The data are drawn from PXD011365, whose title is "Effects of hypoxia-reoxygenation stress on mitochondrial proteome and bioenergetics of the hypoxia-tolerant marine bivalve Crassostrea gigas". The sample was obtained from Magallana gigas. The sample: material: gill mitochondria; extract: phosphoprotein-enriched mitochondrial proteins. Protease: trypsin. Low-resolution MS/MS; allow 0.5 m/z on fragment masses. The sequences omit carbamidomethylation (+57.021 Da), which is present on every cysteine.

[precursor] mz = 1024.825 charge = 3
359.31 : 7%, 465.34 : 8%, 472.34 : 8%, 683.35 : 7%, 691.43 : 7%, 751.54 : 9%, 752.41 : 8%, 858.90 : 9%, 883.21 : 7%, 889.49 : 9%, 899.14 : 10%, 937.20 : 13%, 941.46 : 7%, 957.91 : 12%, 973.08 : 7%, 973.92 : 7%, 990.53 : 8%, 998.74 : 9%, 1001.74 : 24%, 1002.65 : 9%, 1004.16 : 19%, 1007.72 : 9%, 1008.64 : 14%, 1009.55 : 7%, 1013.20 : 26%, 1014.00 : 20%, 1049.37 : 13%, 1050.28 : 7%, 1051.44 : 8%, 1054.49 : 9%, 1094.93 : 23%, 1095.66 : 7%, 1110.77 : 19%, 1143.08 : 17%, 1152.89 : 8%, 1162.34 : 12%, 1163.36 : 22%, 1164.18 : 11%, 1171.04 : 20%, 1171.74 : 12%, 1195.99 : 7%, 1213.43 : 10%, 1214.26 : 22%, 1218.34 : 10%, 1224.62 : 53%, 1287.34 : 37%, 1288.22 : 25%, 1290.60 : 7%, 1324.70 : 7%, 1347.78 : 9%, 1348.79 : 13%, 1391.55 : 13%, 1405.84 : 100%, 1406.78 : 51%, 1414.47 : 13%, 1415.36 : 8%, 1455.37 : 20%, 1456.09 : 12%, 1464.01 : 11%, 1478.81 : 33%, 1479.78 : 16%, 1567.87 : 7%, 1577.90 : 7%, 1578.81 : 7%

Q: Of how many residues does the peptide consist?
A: It has 29 residues.

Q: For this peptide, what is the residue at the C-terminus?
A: Lysine [K].

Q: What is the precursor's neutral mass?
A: 3071.453 Da, calculated as (m/z − 1.00728) × 3.

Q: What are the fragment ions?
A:
- 889.49: y7
- 973.08: y18 2+
- 1001.74: y19 2+
- 1049.37: y8
- 1050.28: y8 M+1
- 1051.44: y20 2+
- 1054.49: b10-NH3
- 1094.93: y21 2+
- 1162.34: y9
- 1163.36: y22 2+
- 1213.43: y23 2+
- 1224.62: b13-H2O
- 1287.34: y24 2+
- 1290.60: y10
- 1324.70: b14-NH3
- 1347.78: b26-H2O 2+
- 1391.55: y11
- 1414.47: b27 2+
- 1464.01: b28 2+ or y28-H2O 2+

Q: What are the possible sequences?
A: QGQSVFTHSVGGGVGIAVTQLCHMMEDVK
How sure: almost certain